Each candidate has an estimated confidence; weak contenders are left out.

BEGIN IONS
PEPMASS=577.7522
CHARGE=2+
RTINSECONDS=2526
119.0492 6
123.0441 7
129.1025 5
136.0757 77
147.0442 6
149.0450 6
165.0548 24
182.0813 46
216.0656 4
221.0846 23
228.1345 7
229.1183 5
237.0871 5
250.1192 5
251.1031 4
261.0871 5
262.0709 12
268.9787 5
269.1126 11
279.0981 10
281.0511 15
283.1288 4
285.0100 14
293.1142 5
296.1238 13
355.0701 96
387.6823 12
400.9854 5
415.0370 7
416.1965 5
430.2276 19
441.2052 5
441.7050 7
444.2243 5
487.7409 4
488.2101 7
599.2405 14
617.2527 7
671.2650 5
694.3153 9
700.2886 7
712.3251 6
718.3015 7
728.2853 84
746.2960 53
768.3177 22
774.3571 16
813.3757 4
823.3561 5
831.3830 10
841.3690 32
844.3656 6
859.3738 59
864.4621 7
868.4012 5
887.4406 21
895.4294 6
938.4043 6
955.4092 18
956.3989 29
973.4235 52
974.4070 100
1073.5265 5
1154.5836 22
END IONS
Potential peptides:
* ESDREELNY - 0.99
Chemical formula: C47H71N13O21
Calculated monoisotopic mass: 1153.4887 Da
Precursor mass error: +1.0 ppm
Share of listed intensity explained: 47%
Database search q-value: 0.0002
Source protein: Protein CBFA2T2 (CBFA2T2, O43439)
Protein's organism: Homo sapiens
Observed mass: 1153.490 Da
Assignments:
136.0757: immonium Y
182.0813: y1
228.1345: int. LN
279.0981: y2-NH3
296.1238: y2
488.2101: b4
599.2405: b5-H2O
617.2527: b5
718.3015: a6
728.2853: b6-H2O
746.2960: b6
831.3830: a7
841.3690: b7-H2O
859.3738: b7
955.4092: b8-H2O
956.3989: b8-NH3
973.4235: b8

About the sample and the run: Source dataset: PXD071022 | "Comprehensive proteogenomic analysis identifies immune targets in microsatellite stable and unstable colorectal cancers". Species sampled: Homo sapiens. Sample conditions: material: primary tumor tissue (rectum); clinical group: rectum adenocarcinoma; extract: HLA class I peptides (W6/32 immunoprecipitation). Digestion: none; peptides measured without protease treatment. Instrument | Orbitrap Ascend.